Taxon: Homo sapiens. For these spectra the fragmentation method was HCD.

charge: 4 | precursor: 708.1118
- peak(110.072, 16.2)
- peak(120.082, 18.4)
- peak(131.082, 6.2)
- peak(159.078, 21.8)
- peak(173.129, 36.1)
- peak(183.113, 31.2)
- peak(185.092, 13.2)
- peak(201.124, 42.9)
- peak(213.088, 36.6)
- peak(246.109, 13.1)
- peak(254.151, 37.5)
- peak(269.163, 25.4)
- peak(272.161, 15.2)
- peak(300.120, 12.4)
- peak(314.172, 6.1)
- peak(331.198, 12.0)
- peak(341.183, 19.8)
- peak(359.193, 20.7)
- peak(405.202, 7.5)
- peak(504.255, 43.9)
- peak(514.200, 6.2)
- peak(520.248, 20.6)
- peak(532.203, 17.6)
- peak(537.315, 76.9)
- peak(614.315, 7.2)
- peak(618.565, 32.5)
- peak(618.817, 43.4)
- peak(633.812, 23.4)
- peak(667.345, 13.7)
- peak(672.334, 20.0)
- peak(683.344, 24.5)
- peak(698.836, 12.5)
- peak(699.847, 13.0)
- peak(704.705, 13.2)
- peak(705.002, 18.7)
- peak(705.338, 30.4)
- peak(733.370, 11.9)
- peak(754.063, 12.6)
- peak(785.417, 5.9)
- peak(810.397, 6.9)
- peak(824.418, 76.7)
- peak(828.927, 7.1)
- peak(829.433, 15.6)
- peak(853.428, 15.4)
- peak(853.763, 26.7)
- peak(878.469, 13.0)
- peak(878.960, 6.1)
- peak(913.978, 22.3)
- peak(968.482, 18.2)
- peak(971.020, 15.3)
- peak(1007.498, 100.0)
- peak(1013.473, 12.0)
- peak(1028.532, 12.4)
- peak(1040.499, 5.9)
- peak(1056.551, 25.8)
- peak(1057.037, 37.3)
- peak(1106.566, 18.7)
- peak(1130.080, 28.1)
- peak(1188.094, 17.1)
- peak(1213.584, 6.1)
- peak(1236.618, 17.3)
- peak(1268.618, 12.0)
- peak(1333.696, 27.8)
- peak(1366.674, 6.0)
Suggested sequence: LSASPDFGDIAVSHVGAVVPTHGFSSFK
ID confidence: 99%
Elemental formula: C129H193N33O39; Calculated mass: 2828.4133 Da; Precursor mass error: +1.7 ppm; Organism: Homo sapiens; Neutral mass: 2828.418 Da; Order not shown by the fragments: L1-S2, P5-D6, G8-I10, H14-V15, G16-V18, P20-T21, G23-S26, F27-K28
Fragment annotation:
- 672.334: y6
- 405.202: y7^2+
- 1007.498: y9
- 504.255: y9^2+
- 1106.566: y10
- 1333.696: y13
- 667.345: y13^2+
- 785.417: y15^2+
- 828.927: y16^2+
- 878.469: y17^2+
- 913.978: y18^2+
- 1056.551: y21^2+
- 704.705: y21^3+
- 1130.080: y22^2+
- 824.418: y24^3+
- 853.428: y25^3+
- 201.124: b2
- 272.161: b3
- 359.193: b4
- 1268.618: b26^2+
- 183.113: b2-H2O
- 254.151: b3-H2O
- 341.183: b4-H2O
- 173.129: a2
- 331.198: a4
- 131.082: int(SA-CO)
- 159.078: int(SA)
- 185.092: int(SP)
- 213.088: int(PD)
- 246.109: int(SAS)
- 300.120: int(SPD)
- 532.203: int(PDFGD)
- 110.072: imm(H)
- 120.082: imm(F)
- 853.763: y25^3+ iso1